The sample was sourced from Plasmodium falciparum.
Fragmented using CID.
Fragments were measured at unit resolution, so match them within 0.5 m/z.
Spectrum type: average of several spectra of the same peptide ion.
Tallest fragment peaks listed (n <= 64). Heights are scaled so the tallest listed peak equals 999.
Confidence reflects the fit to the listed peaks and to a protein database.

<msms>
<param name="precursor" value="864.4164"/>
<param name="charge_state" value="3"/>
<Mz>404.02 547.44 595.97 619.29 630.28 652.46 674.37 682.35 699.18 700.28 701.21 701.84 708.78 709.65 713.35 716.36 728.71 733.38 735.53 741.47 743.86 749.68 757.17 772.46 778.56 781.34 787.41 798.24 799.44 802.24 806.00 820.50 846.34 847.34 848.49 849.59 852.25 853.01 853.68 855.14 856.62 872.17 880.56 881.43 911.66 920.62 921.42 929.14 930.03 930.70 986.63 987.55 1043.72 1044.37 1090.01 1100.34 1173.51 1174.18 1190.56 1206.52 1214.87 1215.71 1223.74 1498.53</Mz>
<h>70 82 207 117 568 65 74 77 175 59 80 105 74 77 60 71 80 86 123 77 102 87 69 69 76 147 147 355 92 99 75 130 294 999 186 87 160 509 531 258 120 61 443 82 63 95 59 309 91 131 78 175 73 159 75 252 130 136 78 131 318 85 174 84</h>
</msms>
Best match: YNNLNNVNNNNLNNNLNNNFVK [99%]
Mods: none | Molecular formula: C108H167N37O38 | Calculated monoisotopic mass: 2590.2273 Da | Intensity explained: 24% | Residues whose order the peaks leave open: N2-L4, N13-L16, N17-K22
Identified fragments: y(10)++ at 595.97 | b(5)+ at 619.29 | y(11)++ at 652.46 | y(12)++ at 709.65 | b(6)-NH3+ at 716.36 | b(6)+ at 733.38 | y(6)+ at 735.53 | y(15)++ at 880.56 | b(16)++ at 929.14 | y(18)++ at 1044.37 | b(19)++ or y(19)++ at 1100.34 | b(20)++ or y(10)-NH3+ at 1173.51 | y(10)+ at 1190.56 | y(21)++ at 1214.87